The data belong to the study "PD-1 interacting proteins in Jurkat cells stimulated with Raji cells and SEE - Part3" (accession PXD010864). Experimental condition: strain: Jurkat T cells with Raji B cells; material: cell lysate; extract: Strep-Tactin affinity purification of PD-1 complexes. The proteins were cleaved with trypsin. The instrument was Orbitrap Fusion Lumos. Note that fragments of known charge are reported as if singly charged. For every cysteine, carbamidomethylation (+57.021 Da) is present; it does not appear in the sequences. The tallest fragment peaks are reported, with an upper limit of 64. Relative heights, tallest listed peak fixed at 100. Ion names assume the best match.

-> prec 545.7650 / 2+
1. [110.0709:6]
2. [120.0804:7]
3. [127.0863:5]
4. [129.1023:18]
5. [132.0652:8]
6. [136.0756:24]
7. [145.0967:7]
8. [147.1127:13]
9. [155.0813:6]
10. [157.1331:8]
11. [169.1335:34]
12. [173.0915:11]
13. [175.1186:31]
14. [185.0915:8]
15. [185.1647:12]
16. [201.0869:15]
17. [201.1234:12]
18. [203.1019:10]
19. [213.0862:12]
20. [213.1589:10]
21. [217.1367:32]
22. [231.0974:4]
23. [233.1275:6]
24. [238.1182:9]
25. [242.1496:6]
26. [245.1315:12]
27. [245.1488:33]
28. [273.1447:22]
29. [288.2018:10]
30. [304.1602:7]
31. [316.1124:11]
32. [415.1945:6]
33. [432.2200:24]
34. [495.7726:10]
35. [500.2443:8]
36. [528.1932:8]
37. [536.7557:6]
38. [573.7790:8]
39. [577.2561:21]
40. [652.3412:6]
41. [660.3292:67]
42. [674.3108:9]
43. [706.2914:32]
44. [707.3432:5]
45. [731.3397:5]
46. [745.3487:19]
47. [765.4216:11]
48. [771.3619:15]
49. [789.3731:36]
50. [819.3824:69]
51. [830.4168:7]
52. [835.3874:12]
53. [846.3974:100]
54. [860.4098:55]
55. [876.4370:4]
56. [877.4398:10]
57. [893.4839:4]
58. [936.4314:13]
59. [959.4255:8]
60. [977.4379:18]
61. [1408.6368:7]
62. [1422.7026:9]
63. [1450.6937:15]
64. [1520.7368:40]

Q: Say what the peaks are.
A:
129.1023	y_1-H2O
136.0756	Y immonium
147.1127	y_1
217.1367	a_2
245.1315	b_2
536.7557	parent-H2O^2
674.3108	y_5
745.3487	y_6
846.3974	y_7
959.4255	y_8-H2O
977.4379	y_8

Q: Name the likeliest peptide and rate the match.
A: LMTAYNSYK (99%)

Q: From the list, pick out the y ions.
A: y1, y5, y6, y7 and y8.

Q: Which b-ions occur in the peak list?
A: b2.